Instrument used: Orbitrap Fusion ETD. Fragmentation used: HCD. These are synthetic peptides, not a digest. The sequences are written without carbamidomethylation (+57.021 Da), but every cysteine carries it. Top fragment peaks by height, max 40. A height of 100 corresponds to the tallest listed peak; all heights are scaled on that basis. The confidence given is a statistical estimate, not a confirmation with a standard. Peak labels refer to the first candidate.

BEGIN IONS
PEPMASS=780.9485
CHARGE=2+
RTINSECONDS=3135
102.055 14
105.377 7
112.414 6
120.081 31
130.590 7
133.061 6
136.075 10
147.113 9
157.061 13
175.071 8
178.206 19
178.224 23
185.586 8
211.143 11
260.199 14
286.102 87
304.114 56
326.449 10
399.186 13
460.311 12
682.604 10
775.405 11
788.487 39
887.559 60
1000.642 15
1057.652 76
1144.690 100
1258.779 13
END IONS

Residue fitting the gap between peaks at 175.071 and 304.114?
The gap comes to 129.043. The residue that fits is glutamate (E), residue mass 129.043.

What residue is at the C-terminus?
Lysine (K).

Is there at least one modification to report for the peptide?
No, nothing to report.

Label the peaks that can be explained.
imm. E (102.06); y1 (147.11); b2-H2O (157.06); b2 (175.07); y2 (260.20); b3-H2O (286.10); b3 (304.11); b4-H2O (399.19); y4 (460.31); y7 (788.49); y8 (887.56); y9 (1000.64); y10 (1057.65); y11 (1144.69)

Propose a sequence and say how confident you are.
SSELSGLVNTISILK [confident]

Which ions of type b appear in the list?
b2 and b3.

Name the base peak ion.
Assignment for m/z 1144.690: y11, i.e. the last 11 residues (SGLVNTISILK), charge 1+.

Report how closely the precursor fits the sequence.
The error is +3.5 ppm relative to the theoretical m/z of 780.9458.

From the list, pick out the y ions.
y1, y2, y4, y7, y8, y9, y10 and y11.